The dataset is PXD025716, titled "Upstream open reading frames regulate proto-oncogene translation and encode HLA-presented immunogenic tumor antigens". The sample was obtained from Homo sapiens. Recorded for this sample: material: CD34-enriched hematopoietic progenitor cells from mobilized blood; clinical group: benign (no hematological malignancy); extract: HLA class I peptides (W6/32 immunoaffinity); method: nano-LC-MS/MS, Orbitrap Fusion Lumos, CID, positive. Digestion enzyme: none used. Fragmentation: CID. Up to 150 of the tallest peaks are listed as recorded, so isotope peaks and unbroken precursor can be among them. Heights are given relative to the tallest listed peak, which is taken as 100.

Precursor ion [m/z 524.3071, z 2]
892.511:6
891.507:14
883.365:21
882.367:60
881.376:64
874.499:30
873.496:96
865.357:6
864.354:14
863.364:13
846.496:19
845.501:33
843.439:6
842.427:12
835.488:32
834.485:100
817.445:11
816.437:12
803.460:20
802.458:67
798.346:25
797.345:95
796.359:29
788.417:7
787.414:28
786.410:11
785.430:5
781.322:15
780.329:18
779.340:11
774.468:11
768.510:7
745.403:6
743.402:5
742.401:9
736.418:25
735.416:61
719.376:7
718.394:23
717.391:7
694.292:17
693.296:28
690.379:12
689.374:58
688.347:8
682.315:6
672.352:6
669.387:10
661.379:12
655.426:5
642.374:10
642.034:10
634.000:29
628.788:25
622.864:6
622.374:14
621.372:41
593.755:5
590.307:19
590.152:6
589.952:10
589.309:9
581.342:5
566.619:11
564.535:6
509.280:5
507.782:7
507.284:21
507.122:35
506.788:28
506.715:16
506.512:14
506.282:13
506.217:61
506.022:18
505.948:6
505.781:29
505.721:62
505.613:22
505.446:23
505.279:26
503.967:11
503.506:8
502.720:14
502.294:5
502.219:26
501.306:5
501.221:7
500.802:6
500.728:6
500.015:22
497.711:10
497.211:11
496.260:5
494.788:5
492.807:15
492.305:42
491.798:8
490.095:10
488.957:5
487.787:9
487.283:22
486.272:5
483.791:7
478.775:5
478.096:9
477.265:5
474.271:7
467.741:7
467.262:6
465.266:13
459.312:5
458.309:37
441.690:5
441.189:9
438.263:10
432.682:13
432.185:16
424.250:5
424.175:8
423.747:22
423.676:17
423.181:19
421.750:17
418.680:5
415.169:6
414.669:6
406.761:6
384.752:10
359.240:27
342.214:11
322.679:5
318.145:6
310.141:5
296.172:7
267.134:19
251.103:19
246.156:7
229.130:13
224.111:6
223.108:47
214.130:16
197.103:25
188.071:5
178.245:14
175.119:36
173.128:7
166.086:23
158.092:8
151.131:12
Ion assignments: [(175.119, "y1 +R"), (246.156, "y2 +A"), (359.240, "y3 +L"), (458.309, "y4 +V"), (621.372, "y5 +Y"), (735.416, "y6 +N"), (834.485, "y7 +V"), (214.130, "b2 +GR"), (590.307, "b5 +VNY"), (689.374, "b6 +V"), (802.458, "b7 +L"), (873.496, "b8 +A"), (158.092, "y1-17"), (229.130, "y2-17"), (342.214, "y3-17"), (718.394, "y6-17"), (487.283, "y8-17^2+"), (197.103, "b2-17"), (296.172, "b3-17"), (672.352, "b6-17"), (785.430, "b7-17"), (661.379, "a6"), (774.468, "a7"), (845.501, "a8"), (459.312, "y4 iso1"), (487.787, "y8-17^2+ iso1"), (622.374, "y5 iso1"), (690.379, "b6 iso1"), (736.418, "y6 iso1"), (803.460, "b7 iso1"), (835.488, "y7 iso1"), (874.499, "b8 iso1")]
Hits:
  GRVNYVLAR: 99%
Modified residues: none | Formula: C46H78N16O12 | Calculated monoisotopic mass: 1046.5985 Da | Matched intensity: 34% | Backbone bonds with an ion: 7 of 8 | Source protein: RNA helicase aquarius (AQR, O60306) | Residues: 896-904 | Order taken from the database: G1-R2
Probable second peptide in the scan: SYNRGDSTF/2 at m/z 523.73, with y1 166.086, b2 251.103, y2 267.134, y6 682.315, b6 693.296, b7 780.329, y7 796.359, b8 881.376